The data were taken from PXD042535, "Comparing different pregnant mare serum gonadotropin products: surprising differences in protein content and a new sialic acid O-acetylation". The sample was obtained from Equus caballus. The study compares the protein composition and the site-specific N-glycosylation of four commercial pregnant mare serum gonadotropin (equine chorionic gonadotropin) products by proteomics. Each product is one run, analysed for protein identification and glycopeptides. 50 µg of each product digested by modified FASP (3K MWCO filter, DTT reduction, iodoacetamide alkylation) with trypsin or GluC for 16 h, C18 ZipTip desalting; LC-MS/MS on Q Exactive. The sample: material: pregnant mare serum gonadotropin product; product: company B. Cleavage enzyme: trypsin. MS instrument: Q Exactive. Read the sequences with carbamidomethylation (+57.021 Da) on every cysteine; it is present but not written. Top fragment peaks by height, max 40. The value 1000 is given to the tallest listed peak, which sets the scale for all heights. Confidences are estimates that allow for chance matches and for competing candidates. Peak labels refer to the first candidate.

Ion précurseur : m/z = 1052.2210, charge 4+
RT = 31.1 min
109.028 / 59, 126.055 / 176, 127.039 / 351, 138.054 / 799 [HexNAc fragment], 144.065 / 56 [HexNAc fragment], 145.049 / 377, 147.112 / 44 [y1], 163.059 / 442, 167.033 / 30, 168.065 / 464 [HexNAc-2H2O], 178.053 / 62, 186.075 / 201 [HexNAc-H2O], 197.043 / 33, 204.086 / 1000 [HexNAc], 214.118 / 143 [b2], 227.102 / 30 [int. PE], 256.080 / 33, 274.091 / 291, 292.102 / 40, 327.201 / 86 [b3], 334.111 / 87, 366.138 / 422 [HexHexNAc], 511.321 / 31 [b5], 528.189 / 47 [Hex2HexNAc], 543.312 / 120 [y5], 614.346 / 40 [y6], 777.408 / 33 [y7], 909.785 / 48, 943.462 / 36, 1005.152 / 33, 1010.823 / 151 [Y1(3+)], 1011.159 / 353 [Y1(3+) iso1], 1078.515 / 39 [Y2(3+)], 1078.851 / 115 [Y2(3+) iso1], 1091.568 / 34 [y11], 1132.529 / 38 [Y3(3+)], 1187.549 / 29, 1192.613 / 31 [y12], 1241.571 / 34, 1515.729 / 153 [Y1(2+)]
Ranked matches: {"VNLLAANTHNTSMHMTGSGIYAPEAVK plus an N-glycan near 1378 Da; its composition is open": "90%"}
Precursor neutral mass: 4204.855 Da